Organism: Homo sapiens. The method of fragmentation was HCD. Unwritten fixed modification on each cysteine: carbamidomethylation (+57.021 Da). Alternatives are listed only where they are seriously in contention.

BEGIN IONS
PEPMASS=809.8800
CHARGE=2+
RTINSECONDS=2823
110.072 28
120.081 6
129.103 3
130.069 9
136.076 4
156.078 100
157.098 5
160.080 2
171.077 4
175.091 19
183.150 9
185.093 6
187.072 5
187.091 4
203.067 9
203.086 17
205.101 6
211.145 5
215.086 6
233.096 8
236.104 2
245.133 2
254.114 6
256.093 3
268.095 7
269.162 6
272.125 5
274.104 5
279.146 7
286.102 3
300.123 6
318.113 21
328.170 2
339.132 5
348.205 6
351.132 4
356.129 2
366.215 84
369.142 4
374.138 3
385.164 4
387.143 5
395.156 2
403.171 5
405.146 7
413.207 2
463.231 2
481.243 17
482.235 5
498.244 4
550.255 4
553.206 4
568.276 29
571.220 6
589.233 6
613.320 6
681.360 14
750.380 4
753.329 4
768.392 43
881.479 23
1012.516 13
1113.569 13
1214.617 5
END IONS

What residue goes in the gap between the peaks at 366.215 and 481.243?
Subtraction gives 115.028, which matches the residue mass of aspartate (D) (115.027).

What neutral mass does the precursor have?
1617.745 Da, obtained as 2 × (m/z − 1.00728).

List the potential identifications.
MADSTTMLSISDPIH (very high)

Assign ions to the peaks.
immonium H	110.072
y1	156.078
a2	175.091
internal PI-CO	183.150
internal AD	187.072
internal DS	203.067
b2	203.086
internal TM-CO	205.101
internal PI	211.145
internal TM-H2O	215.086
internal TM	233.096
internal ML	245.133
internal ADS-H2O	256.093
y2	269.162
internal ADS	274.104
internal SDP	300.123
b3	318.113
y3-H2O	348.205
y3	366.215
b4	405.146
internal ISDP	413.207
y4-H2O	463.231
y4	481.243
y5	568.276
b6-H2O	589.233
y6	681.360
y7-H2O	750.380
y7	768.392
y8	881.479
y9	1012.516
y10	1113.569
y11	1214.617

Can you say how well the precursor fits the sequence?
Error in ppm: +4.7 (calculated m/z 809.8762).

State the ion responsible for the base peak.
mz=156.078; ion=y1; description=the last residue (H), charge 1+